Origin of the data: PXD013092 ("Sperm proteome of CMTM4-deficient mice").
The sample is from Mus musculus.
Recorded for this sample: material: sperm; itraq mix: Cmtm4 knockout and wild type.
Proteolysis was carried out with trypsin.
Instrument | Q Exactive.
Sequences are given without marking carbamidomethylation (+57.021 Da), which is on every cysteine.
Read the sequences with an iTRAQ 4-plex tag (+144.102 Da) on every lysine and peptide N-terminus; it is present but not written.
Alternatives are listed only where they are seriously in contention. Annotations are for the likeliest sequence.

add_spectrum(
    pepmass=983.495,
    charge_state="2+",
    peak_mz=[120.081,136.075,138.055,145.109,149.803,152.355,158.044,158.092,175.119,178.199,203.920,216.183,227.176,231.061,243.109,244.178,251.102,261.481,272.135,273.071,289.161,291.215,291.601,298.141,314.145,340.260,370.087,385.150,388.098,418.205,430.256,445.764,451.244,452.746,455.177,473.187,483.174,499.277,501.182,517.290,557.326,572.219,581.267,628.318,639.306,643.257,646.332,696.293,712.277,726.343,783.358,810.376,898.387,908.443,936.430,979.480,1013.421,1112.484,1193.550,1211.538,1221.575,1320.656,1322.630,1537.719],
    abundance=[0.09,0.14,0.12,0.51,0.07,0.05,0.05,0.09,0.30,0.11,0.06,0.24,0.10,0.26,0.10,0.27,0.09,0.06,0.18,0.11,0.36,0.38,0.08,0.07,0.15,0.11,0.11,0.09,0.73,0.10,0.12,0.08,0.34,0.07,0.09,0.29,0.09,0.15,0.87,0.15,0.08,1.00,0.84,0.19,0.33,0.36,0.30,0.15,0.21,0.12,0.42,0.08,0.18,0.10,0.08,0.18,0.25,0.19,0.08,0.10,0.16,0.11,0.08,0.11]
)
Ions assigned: 136.075 = imm(Y), 145.109 = cleaved tag, 158.092 = y1-NH3, 175.119 = y1, 216.183 = a1, 244.178 = b1, 272.135 = y2-NH3, 289.161 = y2, 314.145 = NQA internal, 418.205 = y3, 430.256 = b2, 499.277 = b3-H2O, 517.290 = b3, 581.267 = y4, 628.318 = b4-H2O, 646.332 = b4, 696.293 = y5, 908.443 = y7, 979.480 = y8, 1221.575 = y10, 1320.656 = y11
Matches:
* VWSEVNQAVLDYENR | 99%
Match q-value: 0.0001; Protein match: Glucose-induced degradation protein 8 homolog (Gid8, Q9D7M1); Organism: Mus musculus; Measured neutral mass: 1964.975 Da; Residues whose order the peaks leave open: N6-Q7, V9-L10